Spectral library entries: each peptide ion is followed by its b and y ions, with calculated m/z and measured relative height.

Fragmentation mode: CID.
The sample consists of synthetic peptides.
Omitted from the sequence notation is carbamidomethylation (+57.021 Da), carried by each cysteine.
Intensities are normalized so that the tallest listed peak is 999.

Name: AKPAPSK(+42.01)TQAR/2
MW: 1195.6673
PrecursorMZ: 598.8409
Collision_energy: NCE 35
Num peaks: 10
200.139 30 b2
368.229 10 b4
415.230 290 y7^2
450.749 10 y8^2
475.262 10 y4
499.275 999 y9^2
563.322 20 y10^2
829.453 210 y7
900.490 20 y8
997.543 270 y9

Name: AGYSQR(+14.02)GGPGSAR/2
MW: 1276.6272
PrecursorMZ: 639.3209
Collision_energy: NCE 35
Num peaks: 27
246.156 50 y2
292.129 50 b3
333.188 20 y3
379.161 60 b4
386.215 30 y8^2
390.210 30 y4
396.193 20 b8^2
444.720 20 b9^2
450.244 80 y9^2
473.230 30 b10^2
487.262 170 y5
493.760 80 y10^2
507.220 110 b5
516.747 20 b11^2
544.284 220 y6
552.265 30 b12^2
575.292 130 y11^2
601.305 999 y7
603.802 40 y12^2
677.337 130 b6
734.358 60 b7
791.379 210 b8
888.432 30 b9
945.454 110 b10
1032.486 120 b11
1103.523 330 b12
1149.576 20 y11

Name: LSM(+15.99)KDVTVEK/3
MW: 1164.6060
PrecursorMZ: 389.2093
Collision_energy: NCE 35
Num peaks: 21
147.113 50 y1
188.116 20 y3^2
201.123 130 b2
238.639 100 y4^2
276.155 70 y2
288.174 30 y5^2
296.144 120 b5^2
345.687 180 y6^2
348.159 20 b3
375.224 290 y3
396.202 20 b7^2
409.735 20 y7^2
445.736 30 b8^2
476.271 490 y4
483.252 440 y8^2
510.258 90 b9^2
526.768 999 y9^2
575.340 100 y5
591.281 60 b5
690.367 90 y6
818.462 10 y7

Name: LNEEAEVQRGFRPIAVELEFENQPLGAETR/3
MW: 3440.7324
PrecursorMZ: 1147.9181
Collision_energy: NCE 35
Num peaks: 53
476.246 14 y4
486.219 14 b4
533.268 55 y5
557.257 14 b5
637.312 28 b11^2
646.352 42 y6
686.299 28 b6
715.363 333 b12^2
743.405 361 y7
752.376 28 y13^2
763.889 14 b13^2
785.368 28 b7
820.431 42 b14^2
855.950 111 b15^2
871.463 111 y8
901.950 28 y16^2
905.484 125 b16^2
913.426 97 b8
958.492 14 y17^2
970.005 347 b17^2
985.506 430 y9
1007.018 42 y18^2
1026.547 153 b18^2
1069.527 153 b9
1085.069 291 y19^2
1091.069 749 b19^2
1114.549 180 y10
1126.549 180 b10
1158.603 55 y20^2
1164.603 83 b20^2
1187.114 97 y21^2
1229.124 139 b21^2
1261.617 402 y11
1273.617 42 b11
1286.146 278 b22^2
1329.193 42 y23^2
1350.175 361 b23^2
1378.728 55 y24^2
1390.660 180 y12
1398.701 55 b24^2
1429.718 28 b12
1443.249 42 y25^2
1455.243 180 b25^2
1478.767 28 y26^2
1483.754 97 b26^2
1503.744 264 y13
1519.273 125 b27^2
1526.771 42 b13
1583.794 999 b28^2
1607.810 14 y28^2
1632.786 83 y14
1731.855 42 y15
1802.892 42 y16

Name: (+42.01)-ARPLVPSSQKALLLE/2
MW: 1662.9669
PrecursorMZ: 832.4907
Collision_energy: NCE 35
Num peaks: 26
261.145 10 y2
270.156 40 b2
407.755 10 y7^2
480.293 50 b4
553.819 20 b10^2
558.350 10 y5
579.361 999 b5
589.338 80 b11^2
645.880 130 b12^2
649.390 10 y12^2
676.414 30 b6
686.445 50 y6
697.916 40 y13^2
702.422 70 b13^2
758.964 60 b14^2
763.446 60 b7
775.967 100 y14^2
814.503 80 y7
850.478 50 b8
901.535 20 y8
978.537 180 b9
1085.620 120 y10
1106.632 80 b10
1177.669 60 b11
1290.753 40 b12
1394.825 20 y13

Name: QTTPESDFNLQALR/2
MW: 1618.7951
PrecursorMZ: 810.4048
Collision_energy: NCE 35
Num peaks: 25
230.114 30 b2
288.203 60 y2
331.161 60 b3
359.240 190 y3
487.299 340 y4
557.257 20 b5
600.383 160 y5
644.289 20 b6
645.328 699 y11^2
695.852 190 y12^2
714.426 210 y6
746.376 20 y13^2
759.316 40 b7
861.494 370 y7
906.384 20 b8
976.521 230 y8
1020.427 20 b9
1063.553 430 y9
1133.511 30 b10
1192.596 50 y10
1261.570 40 b11
1289.648 999 y11
1332.607 20 b12
1390.696 230 y12
1445.691 40 b13

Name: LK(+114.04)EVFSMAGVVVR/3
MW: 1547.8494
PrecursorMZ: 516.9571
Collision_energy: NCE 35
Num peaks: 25
175.119 30 y1
236.666 20 y4^2
243.140 30 b3^2
274.187 130 y2
300.695 50 y6^2
356.229 40 b2
366.208 50 b5^2
373.256 360 y3
409.724 90 b6^2
472.324 190 y4
475.244 150 b7^2
485.272 20 b3
529.346 999 y5
539.273 120 b9^2
584.340 40 b4
588.808 220 b10^2
597.321 10 y11^2
600.383 270 y6
638.342 120 b11^2
687.876 40 b12^2
718.390 40 y12^2
731.409 90 b5
818.441 80 b6
949.481 60 b7
1077.540 20 b9

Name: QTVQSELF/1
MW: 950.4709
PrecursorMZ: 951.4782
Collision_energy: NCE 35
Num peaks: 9
329.182 51 b3
408.213 21 y3
457.241 155 b4
495.245 21 y4
544.273 41 b5
623.304 319 y5
673.315 546 b6
722.372 93 y6
786.399 999 b7

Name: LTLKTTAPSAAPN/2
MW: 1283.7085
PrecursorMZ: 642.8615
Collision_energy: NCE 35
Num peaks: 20
230.114 370 y2
301.151 60 y3
456.318 30 b4
492.790 20 b10^2
528.308 40 b11^2
535.796 60 y11^2
556.273 480 y6
557.366 110 b5
576.835 50 b12^2
586.320 20 y12^2
627.310 110 y7
658.413 80 b6
728.357 20 y8
729.451 480 b7
826.503 20 b8
829.405 60 y9
913.535 20 b9
957.500 20 y10
984.572 140 b10
1055.609 999 b11